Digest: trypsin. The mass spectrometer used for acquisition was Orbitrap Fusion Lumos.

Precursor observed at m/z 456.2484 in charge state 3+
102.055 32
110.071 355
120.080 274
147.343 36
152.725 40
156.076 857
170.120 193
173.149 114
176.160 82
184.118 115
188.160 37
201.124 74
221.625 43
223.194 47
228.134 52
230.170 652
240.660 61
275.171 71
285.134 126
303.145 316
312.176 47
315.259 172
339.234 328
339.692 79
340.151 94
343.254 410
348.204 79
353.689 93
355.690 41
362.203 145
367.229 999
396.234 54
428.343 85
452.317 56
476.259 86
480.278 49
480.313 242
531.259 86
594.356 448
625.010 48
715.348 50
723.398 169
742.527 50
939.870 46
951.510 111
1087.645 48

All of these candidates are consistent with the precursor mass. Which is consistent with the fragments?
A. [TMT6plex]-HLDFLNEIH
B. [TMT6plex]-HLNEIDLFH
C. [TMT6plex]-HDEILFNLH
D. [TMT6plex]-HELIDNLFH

It is B, [TMT6plex]-HLNEIDLFH.

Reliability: 0.99
Interpreted peaks: 102.055 imm(E), 110.071 imm(H), 120.080 imm(F), 156.076 y1, 184.118 b1 2+, 228.134 internal-LN, 230.170 tag ion, 240.660 b2 2+, 285.134 y2-H2O, 303.145 y2, 339.234 a1, 353.689 b4-NH3 2+, 362.203 b4 2+, 367.229 b1, 452.317 a2, 476.259 b6 2+, 480.313 b2, 531.259 y4, 594.356 b3, 723.398 b4, 951.510 b6